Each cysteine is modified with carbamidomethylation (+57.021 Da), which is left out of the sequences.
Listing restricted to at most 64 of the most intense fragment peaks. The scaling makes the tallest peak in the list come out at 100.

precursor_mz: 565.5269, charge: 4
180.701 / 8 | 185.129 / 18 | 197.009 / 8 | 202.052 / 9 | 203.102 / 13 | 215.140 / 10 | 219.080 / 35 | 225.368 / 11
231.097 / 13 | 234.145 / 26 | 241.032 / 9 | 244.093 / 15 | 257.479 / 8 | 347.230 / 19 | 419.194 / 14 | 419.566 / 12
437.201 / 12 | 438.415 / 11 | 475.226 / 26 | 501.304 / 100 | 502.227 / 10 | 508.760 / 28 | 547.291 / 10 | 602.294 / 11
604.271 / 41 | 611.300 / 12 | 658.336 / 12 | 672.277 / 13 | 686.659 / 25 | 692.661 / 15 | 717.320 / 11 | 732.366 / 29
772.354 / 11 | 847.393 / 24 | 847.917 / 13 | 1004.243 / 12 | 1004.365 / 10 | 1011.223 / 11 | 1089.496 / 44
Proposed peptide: AIENHHNQLLNQDKENADR
Certainty: 99%
Theoretical neutral mass: 2258.0788 Da | Matched intensity: 31% | Cleavages seen: 9 of 18 | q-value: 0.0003 | Protein: Ubiquitin carboxyl-terminal hydrolase 2 (UBP2, Q01476) | Location: 11-29 | Neutral mass: 2258.078 Da | Residues the ladder does not order: A1-I2, E3-N4, H6-Q8, N11-Q12, N16-R19
Peak identities:
- 185.129: b_2
- 475.226: y_4
- 604.271: y_5
- 611.300: y_15 3+
- 658.336: y_11 2+
- 732.366: y_6
- 847.393: y_7
- 847.917: y_14 2+
- 1089.496: y_9

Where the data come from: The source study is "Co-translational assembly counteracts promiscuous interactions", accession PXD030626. Source species: Saccharomyces cerevisiae. Proteins were cut into peptides with trypsin. These spectra were measured on Orbitrap Fusion Lumos. Peaks come from MaxQuant's processed lists, in which most multiply charged fragments are given as 1+.